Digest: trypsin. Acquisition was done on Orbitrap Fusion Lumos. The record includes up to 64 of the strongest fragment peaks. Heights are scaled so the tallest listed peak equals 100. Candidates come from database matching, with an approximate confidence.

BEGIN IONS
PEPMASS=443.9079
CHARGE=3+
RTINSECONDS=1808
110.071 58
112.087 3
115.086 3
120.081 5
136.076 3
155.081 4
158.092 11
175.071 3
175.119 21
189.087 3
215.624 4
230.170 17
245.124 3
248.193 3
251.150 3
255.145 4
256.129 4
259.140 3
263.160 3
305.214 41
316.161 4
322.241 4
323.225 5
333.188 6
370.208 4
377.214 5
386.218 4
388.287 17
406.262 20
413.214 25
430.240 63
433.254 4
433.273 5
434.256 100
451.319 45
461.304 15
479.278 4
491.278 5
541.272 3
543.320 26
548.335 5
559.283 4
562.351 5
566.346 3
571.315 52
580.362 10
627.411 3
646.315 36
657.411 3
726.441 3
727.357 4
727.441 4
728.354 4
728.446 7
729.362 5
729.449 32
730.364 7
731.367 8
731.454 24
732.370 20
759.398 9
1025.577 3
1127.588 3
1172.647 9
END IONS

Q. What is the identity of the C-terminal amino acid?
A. Arginine [R].

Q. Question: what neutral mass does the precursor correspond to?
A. Take the m/z, subtract 1.00728, multiply what remains by 3, and you get 1328.702 Da.

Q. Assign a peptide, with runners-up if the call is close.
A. [TMTpro]-EHLSEPGTR
Estimated confidence: very strong, 99%

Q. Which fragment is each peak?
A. {"110.071": "H immonium", "112.087": "R-17 immonium", "155.081": "internal-PG", "158.092": "y1-17", "175.119": "y1", "215.624": "y4^2", "251.150": "internal-HL", "256.129": "internal-PGT", "259.140": "y2-17", "305.214": "tag ion", "316.161": "y3-17", "333.188": "y3", "377.214": "b4-18^2", "386.218": "b4^2", "406.262": "a1", "413.214": "y4-17", "430.240": "y4", "434.256": "b1", "541.272": "y5-18", "543.320": "a2", "559.283": "y5", "571.315": "b2", "646.315": "y6", "759.398": "y7"}

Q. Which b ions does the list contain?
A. b1, b2 and b4.